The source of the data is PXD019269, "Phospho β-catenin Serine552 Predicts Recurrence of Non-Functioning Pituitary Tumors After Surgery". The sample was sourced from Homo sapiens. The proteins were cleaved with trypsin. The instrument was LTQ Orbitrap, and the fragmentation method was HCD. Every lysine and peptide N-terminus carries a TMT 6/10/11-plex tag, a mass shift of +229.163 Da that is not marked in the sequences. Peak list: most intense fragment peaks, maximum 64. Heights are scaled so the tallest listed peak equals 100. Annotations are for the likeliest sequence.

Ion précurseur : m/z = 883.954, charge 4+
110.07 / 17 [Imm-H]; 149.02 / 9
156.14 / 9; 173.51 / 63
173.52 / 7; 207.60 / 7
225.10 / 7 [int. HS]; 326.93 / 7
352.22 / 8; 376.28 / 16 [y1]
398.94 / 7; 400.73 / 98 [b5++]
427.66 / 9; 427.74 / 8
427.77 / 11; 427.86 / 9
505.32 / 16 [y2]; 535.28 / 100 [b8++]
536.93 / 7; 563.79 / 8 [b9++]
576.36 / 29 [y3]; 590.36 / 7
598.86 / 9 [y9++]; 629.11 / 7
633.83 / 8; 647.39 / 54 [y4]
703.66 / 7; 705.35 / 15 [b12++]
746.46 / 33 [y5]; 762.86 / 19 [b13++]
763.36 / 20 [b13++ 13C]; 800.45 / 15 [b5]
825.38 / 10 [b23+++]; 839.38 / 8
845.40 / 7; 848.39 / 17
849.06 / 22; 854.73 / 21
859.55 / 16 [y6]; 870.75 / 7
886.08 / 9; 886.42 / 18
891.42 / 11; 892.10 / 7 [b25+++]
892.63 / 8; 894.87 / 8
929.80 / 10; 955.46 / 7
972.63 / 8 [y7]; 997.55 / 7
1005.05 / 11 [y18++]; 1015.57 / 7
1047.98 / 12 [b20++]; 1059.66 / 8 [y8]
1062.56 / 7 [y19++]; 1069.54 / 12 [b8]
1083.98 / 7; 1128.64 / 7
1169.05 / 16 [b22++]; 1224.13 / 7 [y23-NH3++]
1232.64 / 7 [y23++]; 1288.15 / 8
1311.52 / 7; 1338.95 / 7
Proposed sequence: LREGDGPDGPADDGAGAQADLEHSLLVAAEK (confidence 0.99)
Modifications: only the fixed ones
Molecular formula: C144[13C]8H244N40[15N]2O54
Matched intensity: 60%
Cleavages seen: 15 of 30
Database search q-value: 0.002
Organism: Homo sapiens